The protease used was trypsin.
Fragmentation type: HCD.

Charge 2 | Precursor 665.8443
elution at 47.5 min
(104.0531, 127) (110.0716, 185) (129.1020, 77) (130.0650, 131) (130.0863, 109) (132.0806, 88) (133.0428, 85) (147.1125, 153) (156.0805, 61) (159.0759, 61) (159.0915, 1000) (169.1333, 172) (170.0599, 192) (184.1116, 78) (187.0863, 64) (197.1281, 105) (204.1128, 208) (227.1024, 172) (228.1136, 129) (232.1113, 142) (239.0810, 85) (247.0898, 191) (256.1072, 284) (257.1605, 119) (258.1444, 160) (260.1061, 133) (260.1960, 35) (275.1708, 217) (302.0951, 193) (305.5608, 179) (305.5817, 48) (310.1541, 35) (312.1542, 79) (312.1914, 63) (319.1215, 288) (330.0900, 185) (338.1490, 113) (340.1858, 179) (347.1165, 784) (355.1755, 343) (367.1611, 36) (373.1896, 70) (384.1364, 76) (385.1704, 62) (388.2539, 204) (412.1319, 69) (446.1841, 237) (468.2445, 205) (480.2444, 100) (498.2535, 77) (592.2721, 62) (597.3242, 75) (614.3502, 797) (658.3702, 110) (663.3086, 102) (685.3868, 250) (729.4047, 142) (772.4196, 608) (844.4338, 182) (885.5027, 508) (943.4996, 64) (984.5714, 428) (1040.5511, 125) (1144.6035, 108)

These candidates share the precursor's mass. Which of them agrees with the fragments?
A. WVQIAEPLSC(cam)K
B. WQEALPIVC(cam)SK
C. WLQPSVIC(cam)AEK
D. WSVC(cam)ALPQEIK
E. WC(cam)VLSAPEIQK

Choice E, WC(cam)VLSAPEIQK.

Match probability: 99%
Fragment assignments: {"y1-H2O": 129.1020, "y1-NH3": 130.0863, "imm(C(cam))": 133.0428, "y1": 147.1125, "imm(W)": 159.0915, "internal PE": 227.1024, "internal C(cam)V-CO": 232.1113, "y2-H2O": 257.1605, "y2-NH3": 258.1444, "internal C(cam)V": 260.1061, "y2": 275.1708, "a2": 319.1215, "internal PEI": 340.1858, "b2": 347.1165, "internal C(cam)VL": 373.1896, "internal SAPE": 385.1704, "y3": 388.2539, "b3": 446.1841, "internal PEIQ": 468.2445, "y5-NH3": 597.3242, "y5": 614.3502, "y6": 685.3868, "y7": 772.4196, "y8": 885.5027, "y9": 984.5714, "y10": 1144.6035}
Probable co-eluting peptide: SAMPVDAPLC(cam)LR (2+, m/z 665.34): b2 159.0759, y5 658.3702, y6 729.4047, y7 844.4338, y8 943.4996, y9 1040.5511